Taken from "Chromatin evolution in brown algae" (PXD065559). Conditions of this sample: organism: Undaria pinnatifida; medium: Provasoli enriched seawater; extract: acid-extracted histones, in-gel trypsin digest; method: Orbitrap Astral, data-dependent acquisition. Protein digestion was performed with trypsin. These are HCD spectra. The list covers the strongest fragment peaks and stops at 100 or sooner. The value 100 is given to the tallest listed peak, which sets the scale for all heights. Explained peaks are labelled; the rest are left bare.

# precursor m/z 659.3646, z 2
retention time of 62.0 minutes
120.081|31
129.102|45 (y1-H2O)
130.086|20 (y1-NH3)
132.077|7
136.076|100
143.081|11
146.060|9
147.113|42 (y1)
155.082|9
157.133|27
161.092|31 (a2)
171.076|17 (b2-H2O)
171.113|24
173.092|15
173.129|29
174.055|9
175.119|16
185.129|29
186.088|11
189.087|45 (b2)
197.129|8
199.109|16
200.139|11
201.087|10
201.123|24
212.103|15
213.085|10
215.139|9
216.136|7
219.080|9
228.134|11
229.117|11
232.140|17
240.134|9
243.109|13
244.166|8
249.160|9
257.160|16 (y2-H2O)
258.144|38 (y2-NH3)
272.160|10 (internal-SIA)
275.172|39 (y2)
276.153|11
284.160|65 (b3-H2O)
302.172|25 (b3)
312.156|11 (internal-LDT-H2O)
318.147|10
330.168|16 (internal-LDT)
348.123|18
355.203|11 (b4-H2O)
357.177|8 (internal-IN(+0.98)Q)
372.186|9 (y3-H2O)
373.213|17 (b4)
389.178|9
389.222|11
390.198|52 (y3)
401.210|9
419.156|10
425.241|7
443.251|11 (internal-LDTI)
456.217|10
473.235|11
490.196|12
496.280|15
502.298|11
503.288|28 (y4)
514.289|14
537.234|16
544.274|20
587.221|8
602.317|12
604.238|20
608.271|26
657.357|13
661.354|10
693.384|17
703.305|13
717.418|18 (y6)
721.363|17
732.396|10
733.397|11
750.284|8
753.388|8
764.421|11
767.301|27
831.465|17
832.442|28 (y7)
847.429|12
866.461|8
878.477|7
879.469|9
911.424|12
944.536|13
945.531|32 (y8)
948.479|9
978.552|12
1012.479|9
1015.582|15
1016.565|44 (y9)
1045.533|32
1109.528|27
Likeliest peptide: TSIALDTIIN(+0.98)QK
Confidence: firm, 98%
PTMs: deamidation on N10
Precursor error: -3.1 ppm
Bonds covered: 9 of 11
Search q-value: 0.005
From protein: ATP synthase subunit alpha (atpA, A0A6B7IHV9)
Position in protein: 175-186
Neutral mass: 1316.715 Da
Order taken from the database: T1-S2, T7-I8